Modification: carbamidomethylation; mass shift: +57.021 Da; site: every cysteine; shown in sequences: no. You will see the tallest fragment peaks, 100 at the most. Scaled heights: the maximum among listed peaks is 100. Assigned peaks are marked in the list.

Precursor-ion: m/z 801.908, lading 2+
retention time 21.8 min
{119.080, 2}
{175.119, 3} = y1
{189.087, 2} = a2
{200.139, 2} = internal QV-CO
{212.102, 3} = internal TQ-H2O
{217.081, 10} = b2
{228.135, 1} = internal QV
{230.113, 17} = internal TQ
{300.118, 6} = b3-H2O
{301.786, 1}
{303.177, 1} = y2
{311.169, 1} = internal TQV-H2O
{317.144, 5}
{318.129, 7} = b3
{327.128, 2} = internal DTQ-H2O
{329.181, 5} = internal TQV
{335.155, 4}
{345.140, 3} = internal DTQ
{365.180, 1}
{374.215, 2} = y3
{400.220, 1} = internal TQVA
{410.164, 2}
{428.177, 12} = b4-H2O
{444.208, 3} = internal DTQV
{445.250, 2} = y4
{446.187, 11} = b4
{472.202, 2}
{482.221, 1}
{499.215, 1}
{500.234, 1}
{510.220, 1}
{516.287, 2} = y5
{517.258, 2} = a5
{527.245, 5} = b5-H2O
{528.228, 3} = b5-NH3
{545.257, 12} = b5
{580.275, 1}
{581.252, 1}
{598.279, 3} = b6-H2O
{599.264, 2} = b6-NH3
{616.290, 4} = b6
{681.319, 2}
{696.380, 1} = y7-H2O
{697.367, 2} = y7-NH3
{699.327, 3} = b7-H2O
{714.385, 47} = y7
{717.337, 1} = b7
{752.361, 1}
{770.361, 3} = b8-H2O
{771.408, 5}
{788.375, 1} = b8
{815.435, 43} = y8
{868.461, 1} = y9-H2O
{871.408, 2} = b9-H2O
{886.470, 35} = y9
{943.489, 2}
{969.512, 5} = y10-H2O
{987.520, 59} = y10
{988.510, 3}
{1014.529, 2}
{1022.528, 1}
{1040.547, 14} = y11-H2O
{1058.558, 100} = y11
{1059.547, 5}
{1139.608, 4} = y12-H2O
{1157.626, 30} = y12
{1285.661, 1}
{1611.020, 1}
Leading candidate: TDTQVATATPTAAAQR
How sure: confident, 99%
Also possible: nothing close
Mods: none
Matched intensity: 91%
Backbone bonds with an ion: 13 of 15
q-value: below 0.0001
Organism: Sordaria macrospora
Neutral mass: 1601.801 Da
Peptide ends: one end was not made by the enzyme
Stretches of unproven order: T1-D2, P10-T11

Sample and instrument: The biological material was derived from Sordaria macrospora. Proteolytic enzyme: trypsin.